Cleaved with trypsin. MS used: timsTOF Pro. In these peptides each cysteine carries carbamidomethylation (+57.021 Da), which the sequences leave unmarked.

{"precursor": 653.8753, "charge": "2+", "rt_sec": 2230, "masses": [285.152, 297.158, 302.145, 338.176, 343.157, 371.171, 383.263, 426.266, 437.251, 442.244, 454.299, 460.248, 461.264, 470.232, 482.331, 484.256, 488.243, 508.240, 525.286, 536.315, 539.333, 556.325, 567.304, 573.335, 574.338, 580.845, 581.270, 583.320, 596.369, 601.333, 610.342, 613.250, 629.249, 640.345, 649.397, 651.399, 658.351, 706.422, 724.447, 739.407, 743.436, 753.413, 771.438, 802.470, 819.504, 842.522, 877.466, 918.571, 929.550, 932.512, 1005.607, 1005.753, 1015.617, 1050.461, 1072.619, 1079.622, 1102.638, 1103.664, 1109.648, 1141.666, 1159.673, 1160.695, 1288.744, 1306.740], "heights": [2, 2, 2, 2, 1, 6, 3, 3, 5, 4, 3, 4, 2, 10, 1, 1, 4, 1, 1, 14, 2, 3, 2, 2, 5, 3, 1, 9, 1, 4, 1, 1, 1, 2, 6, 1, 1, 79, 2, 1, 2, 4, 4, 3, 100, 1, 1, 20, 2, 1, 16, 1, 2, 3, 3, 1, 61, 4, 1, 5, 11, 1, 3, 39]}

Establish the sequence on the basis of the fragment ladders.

Converting the precursor at m/z 653.8753 (2+) to neutral mass gives 1305.736 Da.

Starting from water plus a proton (19.018), the y series reads from the C-terminus:
y2 338.176: +319.158 = possibly R + Y
y3 437.251: +99.075 = V
y4 536.315: +99.064 = V
y5 649.397: +113.082 = L/I
y6 706.422: +57.025 = G
y7 819.504: +113.082 = L/I
y8 918.571: +99.067 = V
y9 1005.607: +87.036 = S
y11 1159.673: +154.066 = possibly G + P
Gap between the last y ion and the whole peptide (MH+): 147.07 = F

The b series goes from the N-terminus, and its starting value is a proton (1.007):
b? 302.145: +301.138 = an unread stretch
b? 488.243: +186.098 = possibly W, or S + V
b? 601.333: +113.090 = L/I
b? 658.351: +57.018 = G
b? 771.438: +113.087 = L/I

These singly charged ions give only part of the sequence: F[154.066 Da]SVLGLVV[319.158 Da]. Leu and Ile weigh the same, so both are written L.

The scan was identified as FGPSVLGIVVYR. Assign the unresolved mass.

154.066 = GP (calculated 154.074)
319.158 = YR (calculated 319.164)
The peptide's calculated mass is 1305.745 Da.

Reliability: 99%
Matched peaks: 819.504 y7+, 706.422 y6+, 1102.638 y10+, 1306.740 parent+, 918.571 y8+, 1005.607 y9+, 536.315 y4+, 1159.673 y11+, 470.232 b5-H2O+, 583.320 b6-H2O+, 649.397 y5+, 371.171 b4-H2O+, 437.251 y3+, 1141.666 y11-H2O+, 771.438 b8+, 601.333 b6+, 488.243 b5+, 753.413 b8-H2O+, 383.263 internal VLGI, 802.470 y7-NH3+, 338.176 y2+, 640.345 b7-H2O+, 743.436 a8+, 573.335 a6+, 302.145 b3+, 658.351 b7+